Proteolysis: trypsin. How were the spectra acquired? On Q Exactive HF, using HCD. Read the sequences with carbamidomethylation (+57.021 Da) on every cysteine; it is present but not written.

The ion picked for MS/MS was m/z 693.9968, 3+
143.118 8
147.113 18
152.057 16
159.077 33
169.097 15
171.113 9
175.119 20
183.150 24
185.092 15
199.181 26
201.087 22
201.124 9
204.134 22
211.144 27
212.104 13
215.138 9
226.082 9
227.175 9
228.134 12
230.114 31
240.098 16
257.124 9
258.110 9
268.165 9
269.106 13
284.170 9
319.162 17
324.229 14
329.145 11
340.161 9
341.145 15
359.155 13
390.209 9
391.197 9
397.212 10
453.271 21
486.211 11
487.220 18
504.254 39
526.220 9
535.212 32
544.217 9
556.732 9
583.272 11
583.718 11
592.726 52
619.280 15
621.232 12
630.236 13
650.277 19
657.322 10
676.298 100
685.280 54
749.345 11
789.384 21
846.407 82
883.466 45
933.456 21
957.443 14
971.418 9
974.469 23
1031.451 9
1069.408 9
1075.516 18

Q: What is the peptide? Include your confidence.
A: SAAEQYVQQTQGLGDNSGAR - secure, 99%

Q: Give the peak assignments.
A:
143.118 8 internal GL-CO
147.113 18 unassigned
152.057 16 unassigned
159.077 33 b2
169.097 15 unassigned
171.113 9 internal GL
175.119 20 y1
183.150 24 unassigned
185.092 15 unassigned
199.181 26 unassigned
201.087 22 internal AE
201.124 9 unassigned
204.134 22 unassigned
211.144 27 unassigned
212.104 13 b3-H2O
215.138 9 unassigned
226.082 9 unassigned
227.175 9 unassigned
228.134 12 internal VQ
230.114 31 b3
240.098 16 internal EQ-H2O
257.124 9 internal QQ
258.110 9 internal EQ
268.165 9 unassigned
269.106 13 unassigned
284.170 9 unassigned
319.162 17 unassigned
324.229 14 unassigned
329.145 11 internal AEQ
340.161 9 unassigned
341.145 15 b4-H2O
359.155 13 b4
390.209 9 y4
391.197 9 internal QYV
397.212 10 unassigned
453.271 21 unassigned
486.211 11 unassigned
487.220 18 b5
504.254 39 y5
526.220 9 unassigned
535.212 32 unassigned
544.217 9 unassigned
556.732 9 unassigned
583.272 11 unassigned
583.718 11 unassigned
592.726 52 unassigned
619.280 15 y6
621.232 12 unassigned
630.236 13 unassigned
650.277 19 b6
657.322 10 y13-H2O++
676.298 100 y7
685.280 54 unassigned
749.345 11 b7
789.384 21 y8
846.407 82 y9
883.466 45 unassigned
933.456 21 unassigned
957.443 14 y10-NH3
971.418 9 unassigned
974.469 23 y10
1031.451 9 unassigned
1069.408 9 unassigned
1075.516 18 y11

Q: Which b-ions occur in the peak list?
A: b2, b3, b4, b5, b6 and b7.

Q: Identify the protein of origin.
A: PDZ and LIM domain protein Zasp (alp-1, G5EFL5, Caenorhabditis elegans), residues 154 to 173.

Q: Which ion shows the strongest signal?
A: mz=676.298; ion=y7; description=the last 7 residues (GDNSGAR), charge 1+